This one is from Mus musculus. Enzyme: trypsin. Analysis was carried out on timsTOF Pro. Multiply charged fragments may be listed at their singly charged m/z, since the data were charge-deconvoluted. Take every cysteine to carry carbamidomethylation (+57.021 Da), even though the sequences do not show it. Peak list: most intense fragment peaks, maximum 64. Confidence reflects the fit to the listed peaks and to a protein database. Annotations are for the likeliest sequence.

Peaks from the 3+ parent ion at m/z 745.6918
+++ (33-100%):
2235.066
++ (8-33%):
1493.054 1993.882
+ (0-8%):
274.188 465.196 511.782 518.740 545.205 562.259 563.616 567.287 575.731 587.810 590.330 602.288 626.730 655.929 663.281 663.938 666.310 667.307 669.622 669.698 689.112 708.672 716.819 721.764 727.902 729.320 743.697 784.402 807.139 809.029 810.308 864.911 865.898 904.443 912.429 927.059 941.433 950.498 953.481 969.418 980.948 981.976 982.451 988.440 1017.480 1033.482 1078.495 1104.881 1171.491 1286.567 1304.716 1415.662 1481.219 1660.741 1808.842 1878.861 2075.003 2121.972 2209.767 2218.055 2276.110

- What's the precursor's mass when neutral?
  Applying (m/z − 1.00728) × 3 yields 2234.054 Da.

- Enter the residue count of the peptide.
  Residues: 19.

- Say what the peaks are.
  274.188 y_2; 904.443 y_8; 1033.482 y_9; 716.819 y_12++; 1660.741 y_14; 1878.861 y_16; 1993.882 y_17; 2121.972 y_18; 950.498 b_8; 666.310 b_11++; 988.440 y_17-H2O++; 865.898 b_15-NH3++; 2235.066 precursor

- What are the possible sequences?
    IKDAFEVFDHESNNTVDVR, 99%

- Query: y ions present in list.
  y2, y8, y9, y12, y14, y16, y17 and y18.

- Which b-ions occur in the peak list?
  b8 and b11.

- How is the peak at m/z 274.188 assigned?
  The ion observed at m/z 274.188 is y_2. It represents the last 2 residues (VR), charge 1+.